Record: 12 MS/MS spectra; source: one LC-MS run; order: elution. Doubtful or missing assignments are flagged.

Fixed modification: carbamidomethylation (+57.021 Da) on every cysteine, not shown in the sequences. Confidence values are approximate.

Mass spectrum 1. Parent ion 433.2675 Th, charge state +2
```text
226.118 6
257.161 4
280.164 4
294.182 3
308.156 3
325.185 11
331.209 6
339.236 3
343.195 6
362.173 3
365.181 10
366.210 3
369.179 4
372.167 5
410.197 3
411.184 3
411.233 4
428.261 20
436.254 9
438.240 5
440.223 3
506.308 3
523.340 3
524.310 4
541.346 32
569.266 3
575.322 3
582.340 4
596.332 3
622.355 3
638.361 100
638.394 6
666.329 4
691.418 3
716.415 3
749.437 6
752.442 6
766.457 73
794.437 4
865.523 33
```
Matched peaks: y3 +GVR 331.21, y4 +P 428.26, y5 +L 541.35, y6 +D[Dehydrated] 638.36, y7 +K 766.46, b3 +VKD[Dehydrated] 325.19, b7 691.42, y2-NH3 257.16, y4-NH3 411.23, y7-NH3 749.44, b6-NH3 575.32, parent 865.52, int(KD[Dehydrated]) 226.12, int(D[Dehydrated]LPG) 365.18, int(KD[Dehydrated]LP) 436.25
Candidate peptides:
1) VKD[Dehydrated]LPGVR 90%
Calculated mass: 864.5181 Da; Share of listed intensity explained: 77%; Bond coverage: 6 of 7; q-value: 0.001; Measured neutral mass: 864.520 Da

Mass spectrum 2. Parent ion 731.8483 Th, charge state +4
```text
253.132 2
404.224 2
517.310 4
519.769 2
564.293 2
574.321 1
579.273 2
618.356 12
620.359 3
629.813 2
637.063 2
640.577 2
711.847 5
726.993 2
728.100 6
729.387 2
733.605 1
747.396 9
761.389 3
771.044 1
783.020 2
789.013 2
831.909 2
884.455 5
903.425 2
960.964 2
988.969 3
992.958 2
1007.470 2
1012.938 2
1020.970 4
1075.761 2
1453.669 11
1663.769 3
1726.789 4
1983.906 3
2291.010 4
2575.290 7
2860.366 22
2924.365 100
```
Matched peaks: y4 404.22, y5 +L 517.31, y6 +T 618.36, y7 +E 747.40, y8 +H 884.46, b16 1726.79, b19 +AAN[Deamidated] 1983.91, b20++ +G 1020.97, y7-H2O 729.39, parent 2924.37
Candidate peptides:
1) SM[Oxidation]NNVGRPTRPEAANDAAN[Deamidated]GHETLTGAR 75%
Measured neutral mass: 2923.364 Da

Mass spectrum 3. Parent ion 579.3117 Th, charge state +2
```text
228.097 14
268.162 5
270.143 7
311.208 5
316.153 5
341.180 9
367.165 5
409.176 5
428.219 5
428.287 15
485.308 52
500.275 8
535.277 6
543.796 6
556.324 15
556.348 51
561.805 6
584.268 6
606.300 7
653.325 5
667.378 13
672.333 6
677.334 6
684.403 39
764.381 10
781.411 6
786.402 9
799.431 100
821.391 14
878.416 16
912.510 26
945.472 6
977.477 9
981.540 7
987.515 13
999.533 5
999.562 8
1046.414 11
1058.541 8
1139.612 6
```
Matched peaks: y4 428.29, y5 +G 485.31, y6 +A 556.35, y7 +Q 684.40, y8 +D 799.43, y9 +L 912.51, y10 +S 999.53, y10++ 500.28, y11++ +S 543.80, y7-NH3 667.38, y8-H2O 781.41, y10-H2O 981.54, y11-NH3++ 535.28, b3-H2O 228.10, b4-H2O 341.18, b6-H2O 584.27
Candidate peptides:
1) ASSLDQAGPIAK 99%
Calculated mass: 1156.6088 Da; Share of listed intensity explained: 66%; Bond coverage: 8 of 11; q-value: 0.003; Measured neutral mass: 1156.609 Da; Specificity: one end was not made by the enzyme

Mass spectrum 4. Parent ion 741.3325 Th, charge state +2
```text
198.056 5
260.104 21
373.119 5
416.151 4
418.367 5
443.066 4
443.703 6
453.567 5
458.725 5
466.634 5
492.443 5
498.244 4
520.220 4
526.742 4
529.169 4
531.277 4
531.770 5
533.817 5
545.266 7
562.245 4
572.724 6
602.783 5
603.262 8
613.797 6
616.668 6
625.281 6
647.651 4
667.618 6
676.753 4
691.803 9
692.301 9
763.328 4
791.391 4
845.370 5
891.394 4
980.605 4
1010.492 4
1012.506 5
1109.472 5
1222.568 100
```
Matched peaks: y9 1010.49, y11 +PD 1222.57, y12++ +C 691.80, b2 +VC 260.10, b11++ 625.28, y7-NH3 791.39, y11-H2O++ 602.78, y11-NH3++ 603.26, int(CPD) 373.12, y12++ 13C 692.30
Candidate peptides:
1) VCPDSN[Deamidated]GKYQVVD 40%
2) VCPDSNGKYQ[Deamidated]VVD 5%
Measured neutral mass: 1480.650 Da

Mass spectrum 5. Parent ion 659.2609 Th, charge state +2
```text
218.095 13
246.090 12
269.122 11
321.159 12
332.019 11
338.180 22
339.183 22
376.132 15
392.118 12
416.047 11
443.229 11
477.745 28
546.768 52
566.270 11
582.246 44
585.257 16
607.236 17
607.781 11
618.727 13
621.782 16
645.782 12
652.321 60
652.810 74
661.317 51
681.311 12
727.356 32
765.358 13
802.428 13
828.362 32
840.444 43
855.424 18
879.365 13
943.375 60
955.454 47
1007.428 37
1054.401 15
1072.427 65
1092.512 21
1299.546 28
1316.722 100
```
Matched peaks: y2 +YR 338.18, y4 +ED 582.25, y5 +V 681.31, y6 +M[Oxidation] 828.36, y7 +D 943.38, y8 +Q[Deamidated] 1072.43, b2 +NM 246.09, y2-NH3 321.16, y8-H2O 1054.40, a2 218.10
Candidate peptides:
1) NMQ[Deamidated]DM[Oxidation]VEDYR 98%
Calculated mass: 1316.5013 Da; Share of listed intensity explained: 26%; Bond coverage: 6 of 9; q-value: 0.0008; Measured neutral mass: 1316.507 Da

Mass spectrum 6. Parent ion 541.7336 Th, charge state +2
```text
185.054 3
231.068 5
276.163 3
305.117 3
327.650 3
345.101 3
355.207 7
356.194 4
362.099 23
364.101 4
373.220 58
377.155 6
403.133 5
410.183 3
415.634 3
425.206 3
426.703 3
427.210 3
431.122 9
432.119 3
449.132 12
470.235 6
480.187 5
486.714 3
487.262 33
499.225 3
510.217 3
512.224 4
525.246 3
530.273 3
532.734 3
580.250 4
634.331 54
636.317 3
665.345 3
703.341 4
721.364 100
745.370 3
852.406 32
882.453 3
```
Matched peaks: y2 +TR 276.16, y3 +P 373.22, y4 +N 487.26, y5 +F 634.33, y6 +S 721.36, y7 +M 852.41, y7++ 426.70, b3 +DDM 362.10, b4 +S 449.13, y3-H2O 355.21, y3-NH3 356.19, y4-NH3 470.24, y6-H2O 703.34, b4-H2O 431.12, parent-H2O++ 532.73, int(MSFN) 480.19
Candidate peptides:
1) DDMSFNPTR 99%
Calculated mass: 1081.4499 Da; Share of listed intensity explained: 81%; Bond coverage: 6 of 8; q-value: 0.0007; Measured neutral mass: 1081.453 Da; Specificity: one end was not made by the enzyme

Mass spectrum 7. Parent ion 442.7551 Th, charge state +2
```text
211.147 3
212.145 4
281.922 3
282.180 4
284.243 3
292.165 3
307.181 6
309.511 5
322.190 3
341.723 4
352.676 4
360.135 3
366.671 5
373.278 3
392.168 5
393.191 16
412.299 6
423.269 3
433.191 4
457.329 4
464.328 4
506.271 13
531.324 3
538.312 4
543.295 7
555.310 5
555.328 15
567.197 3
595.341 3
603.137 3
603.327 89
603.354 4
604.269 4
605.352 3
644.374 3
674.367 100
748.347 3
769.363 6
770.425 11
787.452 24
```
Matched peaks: y3 +MSR 393.19, y4 +I 506.27, y5 +P 603.33, y6 +A 674.37, y7 +L 787.45, b2 +PL 211.15, b3 +A 282.18, y7-NH3 770.43, b6-H2O 605.35
Candidate peptides:
1) PLAPIMSR 99%
Calculated mass: 883.4950 Da; Share of listed intensity explained: 66%; Bond coverage: 5 of 7; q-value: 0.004; Measured neutral mass: 883.496 Da

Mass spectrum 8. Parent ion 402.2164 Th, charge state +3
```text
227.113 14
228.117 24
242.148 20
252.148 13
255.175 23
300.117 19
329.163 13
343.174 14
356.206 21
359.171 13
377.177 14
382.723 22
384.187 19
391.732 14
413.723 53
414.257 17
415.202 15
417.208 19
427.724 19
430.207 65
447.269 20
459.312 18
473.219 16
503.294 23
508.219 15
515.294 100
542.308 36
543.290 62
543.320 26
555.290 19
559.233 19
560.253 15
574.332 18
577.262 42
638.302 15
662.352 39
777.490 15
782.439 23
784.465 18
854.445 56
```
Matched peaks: y6 662.35, b3 +SRD 359.17, b4 +A 430.21, b5 +L 543.29, b8 +LT[Dehydrated]D 854.45, b8++ 427.72, b2-NH3 227.11, a5 515.29, int(RDA) 343.17
Candidate peptides:
1) SRDALLT[Dehydrated]DFGK 25%
2) SRDALLTD[Dehydrated]FGK 10%
Measured neutral mass: 1203.627 Da

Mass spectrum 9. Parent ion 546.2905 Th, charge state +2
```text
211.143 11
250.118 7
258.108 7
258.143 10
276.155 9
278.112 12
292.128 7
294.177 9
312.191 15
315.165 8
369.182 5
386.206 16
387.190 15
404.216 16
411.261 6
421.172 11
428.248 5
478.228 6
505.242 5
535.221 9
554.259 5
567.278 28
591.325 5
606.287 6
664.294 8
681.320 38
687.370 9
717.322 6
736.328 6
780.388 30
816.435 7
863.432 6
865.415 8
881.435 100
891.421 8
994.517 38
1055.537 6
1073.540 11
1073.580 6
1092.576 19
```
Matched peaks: y2 +EK 276.16, y3 +Q 404.22, y4 +Y 567.28, y5 +N 681.32, y6 +V 780.39, y7 +T 881.44, y8 +L 994.52, b2 +PL 211.14, b3 +T 312.19, b4 +V 411.26, b7 +NYQ 816.44, y2-H2O 258.14, y3-H2O 386.21, y3-NH3 387.19, y5-NH3 664.29, y7-H2O 863.43, b3-H2O 294.18, int(NY-CO) 250.12, int(QE) 258.11, int(NY) 278.11, int(YQ) 292.13, int(TVN) 315.17, int(YQE) 421.17, int(LTVN) 428.25, int(TVNY) 478.23, int(VNYQ) 505.24
Candidate peptides:
1) PLTVNYQEK 99%
Calculated mass: 1090.5659 Da; Share of listed intensity explained: 80%; Bond coverage: 7 of 8; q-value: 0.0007; Measured neutral mass: 1090.566 Da; Specificity: one end was not made by the enzyme

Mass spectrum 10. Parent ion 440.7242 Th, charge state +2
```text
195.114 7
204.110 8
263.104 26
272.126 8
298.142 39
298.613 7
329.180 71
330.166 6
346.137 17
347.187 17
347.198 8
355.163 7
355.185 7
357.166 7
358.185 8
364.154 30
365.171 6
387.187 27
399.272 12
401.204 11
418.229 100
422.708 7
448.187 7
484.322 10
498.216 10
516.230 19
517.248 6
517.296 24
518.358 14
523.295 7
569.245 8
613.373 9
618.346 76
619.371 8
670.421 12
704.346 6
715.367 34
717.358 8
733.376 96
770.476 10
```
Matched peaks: y3 +EAK 347.20, y4 +A 418.23, y5 +V 517.30, y6 +T 618.35, y7 +D 733.38, b2 +FD 263.10, b3 +T 364.15, y3-H2O 329.18, y3-NH3 330.17, y4-NH3 401.20, y7-H2O 715.37, y7-H2O++ 358.19, b3-H2O 346.14, int(AEA) 272.13, int(DTVA) 387.19
Candidate peptides:
1) FDTVAEAK 99%
Calculated mass: 879.4338 Da; Share of listed intensity explained: 68%; Bond coverage: 5 of 7; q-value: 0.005; Measured neutral mass: 879.434 Da; Specificity: one end was not made by the enzyme

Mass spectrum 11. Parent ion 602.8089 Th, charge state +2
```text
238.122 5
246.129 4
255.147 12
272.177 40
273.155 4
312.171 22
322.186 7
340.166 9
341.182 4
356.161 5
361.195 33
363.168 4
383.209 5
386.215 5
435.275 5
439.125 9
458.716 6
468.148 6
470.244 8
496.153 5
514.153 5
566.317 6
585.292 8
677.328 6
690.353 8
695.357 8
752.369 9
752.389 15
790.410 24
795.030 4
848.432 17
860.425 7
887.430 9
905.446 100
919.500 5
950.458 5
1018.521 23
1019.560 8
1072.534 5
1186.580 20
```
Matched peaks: y2 +WR 361.20, y5 +LTN[Deamidated] 690.35, y7 +GT 848.43, y8 +G 905.45, y9 +L 1018.52, y8-H2O 887.43, a2 272.18
Candidate peptides:
1) WLGGTLTN[Deamidated]WR 95%
Calculated mass: 1203.6037 Da; Share of listed intensity explained: 47%; Bond coverage: 5 of 9; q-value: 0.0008; Measured neutral mass: 1203.603 Da

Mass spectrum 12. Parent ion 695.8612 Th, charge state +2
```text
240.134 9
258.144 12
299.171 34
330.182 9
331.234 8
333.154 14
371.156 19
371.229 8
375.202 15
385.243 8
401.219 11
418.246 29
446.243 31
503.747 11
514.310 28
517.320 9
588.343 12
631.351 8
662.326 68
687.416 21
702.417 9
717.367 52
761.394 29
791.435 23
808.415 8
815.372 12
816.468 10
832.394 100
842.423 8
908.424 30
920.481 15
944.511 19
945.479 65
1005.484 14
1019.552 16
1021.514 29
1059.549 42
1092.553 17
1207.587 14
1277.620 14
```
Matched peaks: y6 717.37, y7 +N[Deamidated] 832.39, y8 +I 945.48, y9 +F 1092.55, y11 +AN 1277.62, b3 +IAN 299.17, b4 +F 446.24, y7-NH3 815.37, a4 418.25, int(ANF) 333.15, int(NFI) 375.20
Candidate peptides:
1) IANFIN[Deamidated]GELWGR 90%
Calculated mass: 1389.7041 Da; Share of listed intensity explained: 43%; Bond coverage: 5 of 11; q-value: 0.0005; Measured neutral mass: 1389.708 Da

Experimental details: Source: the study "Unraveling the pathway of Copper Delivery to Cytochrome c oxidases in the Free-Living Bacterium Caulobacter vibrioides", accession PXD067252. This sample is of Caulobacter vibrioides NA1000 origin. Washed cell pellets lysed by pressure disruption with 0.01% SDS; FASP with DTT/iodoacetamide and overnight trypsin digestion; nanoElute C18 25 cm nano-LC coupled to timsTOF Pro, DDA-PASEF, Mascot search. Experimental condition: strain: NA1000; material: whole cells. Enzyme used for proteolysis: trypsin. Run on timsTOF Pro.